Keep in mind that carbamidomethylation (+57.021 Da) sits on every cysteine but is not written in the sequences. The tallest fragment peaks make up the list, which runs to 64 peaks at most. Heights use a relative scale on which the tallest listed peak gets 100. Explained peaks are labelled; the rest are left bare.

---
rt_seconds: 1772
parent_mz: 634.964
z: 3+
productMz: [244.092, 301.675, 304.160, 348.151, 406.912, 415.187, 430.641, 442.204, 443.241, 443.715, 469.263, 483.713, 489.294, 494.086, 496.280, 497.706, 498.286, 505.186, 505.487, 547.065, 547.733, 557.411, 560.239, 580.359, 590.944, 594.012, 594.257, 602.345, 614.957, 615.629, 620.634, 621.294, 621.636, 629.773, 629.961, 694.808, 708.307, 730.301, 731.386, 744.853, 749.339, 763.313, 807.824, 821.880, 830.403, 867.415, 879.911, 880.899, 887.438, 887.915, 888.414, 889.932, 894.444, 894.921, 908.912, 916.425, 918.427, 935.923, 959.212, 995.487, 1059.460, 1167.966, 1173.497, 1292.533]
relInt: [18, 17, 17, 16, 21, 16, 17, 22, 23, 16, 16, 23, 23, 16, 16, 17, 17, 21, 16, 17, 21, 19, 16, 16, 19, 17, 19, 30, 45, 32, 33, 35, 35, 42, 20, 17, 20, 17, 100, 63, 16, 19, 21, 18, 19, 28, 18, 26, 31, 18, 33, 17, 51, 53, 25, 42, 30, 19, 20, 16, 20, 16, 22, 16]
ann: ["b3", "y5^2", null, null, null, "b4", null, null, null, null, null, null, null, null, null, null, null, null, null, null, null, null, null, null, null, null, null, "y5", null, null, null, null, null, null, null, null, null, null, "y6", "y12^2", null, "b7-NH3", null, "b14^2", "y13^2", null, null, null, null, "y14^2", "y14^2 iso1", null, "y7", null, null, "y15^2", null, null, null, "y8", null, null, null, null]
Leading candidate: AGDK(carb)PHMQTYEIDLNK
Confidence in the match: 90%
PTMs: carbamylation on K4; Elemental formula: C81H127N23O28S; Calculated monoisotopic mass: 1901.8942 Da; Cleavages seen: 9 of 15; Residues the ladder does not order: P5-Q8, I12-L14, N15-K16

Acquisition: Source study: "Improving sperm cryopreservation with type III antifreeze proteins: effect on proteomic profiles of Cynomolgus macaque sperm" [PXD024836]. Conditions of this sample: organism: Macaca fascicularis; material: sperm. The proteins had been digested by trypsin. The mass spectrometer used for acquisition was timsTOF Pro.